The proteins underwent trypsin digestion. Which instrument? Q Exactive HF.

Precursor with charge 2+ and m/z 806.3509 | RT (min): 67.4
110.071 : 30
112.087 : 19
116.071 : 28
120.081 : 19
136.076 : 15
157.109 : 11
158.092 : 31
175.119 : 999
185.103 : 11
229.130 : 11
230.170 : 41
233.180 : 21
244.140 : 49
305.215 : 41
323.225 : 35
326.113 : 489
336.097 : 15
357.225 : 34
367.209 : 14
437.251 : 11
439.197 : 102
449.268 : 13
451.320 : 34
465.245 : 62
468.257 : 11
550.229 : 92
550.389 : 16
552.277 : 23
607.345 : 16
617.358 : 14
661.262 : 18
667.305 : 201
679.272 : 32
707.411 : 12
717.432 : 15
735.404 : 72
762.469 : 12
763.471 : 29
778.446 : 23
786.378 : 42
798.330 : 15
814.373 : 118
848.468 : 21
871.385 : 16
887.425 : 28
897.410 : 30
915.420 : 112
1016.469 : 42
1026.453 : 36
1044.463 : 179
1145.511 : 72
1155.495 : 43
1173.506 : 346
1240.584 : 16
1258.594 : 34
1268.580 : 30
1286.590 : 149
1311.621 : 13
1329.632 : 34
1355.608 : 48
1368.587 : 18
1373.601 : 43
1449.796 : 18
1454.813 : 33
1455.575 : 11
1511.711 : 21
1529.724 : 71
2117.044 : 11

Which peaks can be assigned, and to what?
m/z 175.12: y1
m/z 326.11: y2
m/z 439.20: y3
m/z 798.33: y6
m/z 465.25: b1
m/z 552.28: b2
m/z 667.31: b3
m/z 814.37: b4
m/z 915.42: b5
m/z 1044.46: b6
m/z 1173.51: b7
m/z 1286.59: b8
m/z 157.11: y1-H2O
m/z 158.09: y1-NH3
m/z 550.23: y4-H2O
m/z 679.27: y5-H2O
m/z 897.41: b5-H2O
m/z 1026.45: b6-H2O
m/z 1155.50: b7-H2O
m/z 1268.58: b8-H2O
m/z 437.25: a1
m/z 786.38: a4
m/z 887.43: a5
m/z 1016.47: a6
m/z 1145.51: a7
m/z 1258.59: a8
m/z 112.09: imm(R-NH3)
m/z 120.08: imm(F)
m/z 305.22: cleaved tag

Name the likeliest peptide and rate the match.
[TMTpro]-C[Carbamidomethyl]SDFTEEIC[Trioxidation]R
Reliability: 90%
Other possibilities: n/a

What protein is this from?
Isocitrate dehydrogenase [NAD] subunit alpha, mitochondrial (Idh3a, Q99NA5), residues 351 to 360.